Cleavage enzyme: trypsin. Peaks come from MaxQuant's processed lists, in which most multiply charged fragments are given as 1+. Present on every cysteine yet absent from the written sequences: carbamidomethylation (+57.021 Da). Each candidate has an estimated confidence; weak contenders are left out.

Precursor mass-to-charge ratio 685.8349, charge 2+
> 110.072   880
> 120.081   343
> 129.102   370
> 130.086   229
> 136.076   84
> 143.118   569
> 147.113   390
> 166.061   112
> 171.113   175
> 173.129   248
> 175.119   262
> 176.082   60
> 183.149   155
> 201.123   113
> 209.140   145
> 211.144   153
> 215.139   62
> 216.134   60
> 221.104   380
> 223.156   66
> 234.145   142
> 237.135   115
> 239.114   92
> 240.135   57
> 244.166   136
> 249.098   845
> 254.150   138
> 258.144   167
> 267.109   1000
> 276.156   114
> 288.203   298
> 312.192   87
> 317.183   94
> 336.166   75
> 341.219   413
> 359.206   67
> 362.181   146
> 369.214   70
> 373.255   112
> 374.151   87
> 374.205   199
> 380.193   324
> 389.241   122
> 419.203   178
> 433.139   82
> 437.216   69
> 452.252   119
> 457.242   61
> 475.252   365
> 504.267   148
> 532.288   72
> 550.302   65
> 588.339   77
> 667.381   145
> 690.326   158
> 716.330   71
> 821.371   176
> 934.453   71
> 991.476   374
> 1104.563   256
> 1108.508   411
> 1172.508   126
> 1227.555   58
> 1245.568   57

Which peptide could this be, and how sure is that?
{"EHLGLMGEDLEK": "very strong, 99%"}

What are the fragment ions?
- imm(H), 110.07
- y1-H2O, 129.10
- y1-NH3, 130.09
- internal LG-CO, 143.12
- y1, 147.11
- internal LG, 171.11
- a2, 239.11
- b2-H2O, 249.10
- y2-H2O, 258.14
- b2, 267.11
- y2, 276.16
- b3-H2O, 362.18
- b3, 380.19
- y3, 389.24
- b4-H2O, 419.20
- internal MGED, 433.14
- b4, 437.22
- y4, 504.27
- b5-H2O, 532.29
- b5, 550.30
- y6, 690.33
- y7, 821.37
- y8, 934.45
- y9, 991.48
- y10, 1104.56

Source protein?
Phospholipase (LOC118263587, A0A9R0EA67, Spodoptera frugiperda), residues 1162 to 1173.

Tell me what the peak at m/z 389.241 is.
The signal at m/z 389.241 is annotated y3: the last 3 residues (LEK), charge 1+.

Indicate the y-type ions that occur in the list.
y1, y2, y3, y4, y6, y7, y8, y9 and y10.

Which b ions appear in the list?
b2, b3, b4 and b5.